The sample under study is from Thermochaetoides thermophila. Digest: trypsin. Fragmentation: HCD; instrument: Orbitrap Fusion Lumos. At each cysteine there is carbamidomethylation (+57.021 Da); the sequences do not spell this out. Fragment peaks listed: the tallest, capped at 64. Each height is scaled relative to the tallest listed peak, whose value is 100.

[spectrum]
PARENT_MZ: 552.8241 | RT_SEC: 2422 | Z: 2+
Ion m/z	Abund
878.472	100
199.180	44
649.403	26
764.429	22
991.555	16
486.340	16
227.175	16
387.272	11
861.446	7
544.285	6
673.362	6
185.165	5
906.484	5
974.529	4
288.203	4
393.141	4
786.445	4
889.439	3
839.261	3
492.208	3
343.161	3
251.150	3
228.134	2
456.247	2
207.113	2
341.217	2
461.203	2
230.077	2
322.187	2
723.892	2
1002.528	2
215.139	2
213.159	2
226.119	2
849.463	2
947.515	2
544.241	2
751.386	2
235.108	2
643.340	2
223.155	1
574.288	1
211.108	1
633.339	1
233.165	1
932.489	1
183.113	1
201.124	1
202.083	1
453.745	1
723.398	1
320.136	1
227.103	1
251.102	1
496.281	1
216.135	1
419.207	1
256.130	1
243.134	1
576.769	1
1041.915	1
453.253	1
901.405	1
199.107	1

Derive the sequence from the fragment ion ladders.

At charge 2+, a precursor m/z of 552.8241 gives a neutral mass of 1103.634 Da.

y series from the C-terminal end, starting value H2O + H+ (19.018):
y2 288.203: +269.185 = a gap consistent with L/I + R
y3 387.272: +99.069 = V
y4 486.340: +99.068 = V
y5 649.403: +163.063 = Y
y6 764.429: +115.026 = D
y7 878.472: +114.043 = N
y8 991.555: +113.083 = L/I
Difference between MH+ and the last y ion: 113.09 = L/I

b-ion series, N-terminus onward, starting at 1.007 (a proton):
b2 227.175: +226.168 = a mass that would fit L/I + L/I
b3 341.217: +114.042 = N
b4 456.247: +115.030 = D

The steps fix LLNDYVV(269.185 Da), where a mass stands for residues that they leave open. Any L could be I.

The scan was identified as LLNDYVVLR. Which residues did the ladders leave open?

269.185 = LR (calculated 269.185)
Its calculated mass is 1103.634 Da, and the precursor gives 1103.634.

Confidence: very high, 99%
Peak annotations: 185.165 [internal VL-CO] | 199.180 [a2] | 202.083 [internal ND-CO] | 213.159 [internal VL] | 227.175 [b2] | 228.134 [internal LN] | 230.077 [internal ND] | 288.203 [y2] | 341.217 [b3] | 343.161 [internal LND] | 387.272 [y3] | 393.141 [internal NDY] | 456.247 [b4] | 486.340 [y4] | 492.208 [internal NDYV] | 496.281 [y8^2+] | 649.403 [y5] | 764.429 [y6] | 861.446 [y7-NH3] | 878.472 [y7] | 974.529 [y8-NH3] | 991.555 [y8]